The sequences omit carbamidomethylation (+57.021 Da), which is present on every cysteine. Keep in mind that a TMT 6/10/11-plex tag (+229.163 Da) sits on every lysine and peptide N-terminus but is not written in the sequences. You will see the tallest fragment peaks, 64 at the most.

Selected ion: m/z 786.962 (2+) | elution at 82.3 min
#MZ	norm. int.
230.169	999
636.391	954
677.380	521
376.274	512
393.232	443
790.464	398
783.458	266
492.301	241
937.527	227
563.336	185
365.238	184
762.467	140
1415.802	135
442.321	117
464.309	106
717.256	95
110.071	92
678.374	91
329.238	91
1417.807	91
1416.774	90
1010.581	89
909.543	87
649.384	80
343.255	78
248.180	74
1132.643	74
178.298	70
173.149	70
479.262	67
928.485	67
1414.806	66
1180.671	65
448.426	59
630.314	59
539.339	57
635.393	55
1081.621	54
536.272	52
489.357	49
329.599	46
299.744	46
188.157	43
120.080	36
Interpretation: YVANLFPYK [50%]; YVANIFPYK [50%]
The I/L forms fit the peaks equally well.
Neutral mass: 1571.909 Da
Annotated peaks under the best match:
- y1, 376.274
- y2, 539.339
- y3, 636.391
- y4, 783.458
- y6, 1010.581
- y7, 1081.621
- b1, 393.232
- b2, 492.301
- b3, 563.336
- b4, 677.380
- b5, 790.464
- b6, 937.527
- a1, 365.238
- a2, 464.309
- a4, 649.384
- a5, 762.467
- Imm-F, 120.080
- intact tag, 230.169

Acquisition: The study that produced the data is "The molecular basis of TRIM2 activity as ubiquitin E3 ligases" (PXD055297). The study's record names Homo sapiens and Mus musculus. Sample conditions: method: TMT isobaric labelling, high pH reversed-phase fractionation, nanoLC-MS/MS DDA; fraction: fraction 7. Protein digestion was performed with trypsin. Fragmented by HCD.